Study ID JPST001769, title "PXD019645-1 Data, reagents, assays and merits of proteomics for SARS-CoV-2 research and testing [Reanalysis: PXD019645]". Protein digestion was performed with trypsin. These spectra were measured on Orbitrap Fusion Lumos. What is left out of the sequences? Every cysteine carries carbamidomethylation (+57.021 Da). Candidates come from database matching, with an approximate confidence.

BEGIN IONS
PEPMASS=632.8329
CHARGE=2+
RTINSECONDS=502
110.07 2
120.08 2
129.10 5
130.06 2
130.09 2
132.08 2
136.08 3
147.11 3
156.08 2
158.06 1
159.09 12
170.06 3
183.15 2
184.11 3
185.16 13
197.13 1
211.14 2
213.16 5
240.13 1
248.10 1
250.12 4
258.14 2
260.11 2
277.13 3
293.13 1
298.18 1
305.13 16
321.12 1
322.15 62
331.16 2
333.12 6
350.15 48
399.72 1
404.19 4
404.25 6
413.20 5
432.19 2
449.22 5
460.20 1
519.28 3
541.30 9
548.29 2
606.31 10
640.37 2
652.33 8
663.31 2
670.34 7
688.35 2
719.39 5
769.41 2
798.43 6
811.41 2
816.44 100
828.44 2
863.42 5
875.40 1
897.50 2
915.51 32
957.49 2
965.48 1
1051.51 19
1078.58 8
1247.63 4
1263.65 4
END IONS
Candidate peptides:
- WYVPLSDKEK, 0.99
Modified residues: none
Elemental formula: C60H89N13O17
Intensity explained: 72%
Backbone bonds with an ion: 8 of 9
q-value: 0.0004
Fragment ions:
147.11: y1
404.25: y3
519.28: y4
606.31: y5
719.39: y6
816.44: y7
915.51: y8
1078.58: y9
350.15: b2
449.22: b3
129.10: y1-H2O
130.09: y1-NH3
258.14: y2-H2O
798.43: y7-H2O
399.72: y7-H2O²⁺
897.50: y8-H2O
322.15: a2
183.15: int. PL-CO
197.13: int. VP
211.14: int. PL
298.18: int. PLS
331.16: int. SDK
413.20: int. PLSD
460.20: int. SDKE
541.30: int. PLSDK
670.34: int. PLSDKE
136.08: Imm-Y
159.09: Imm-W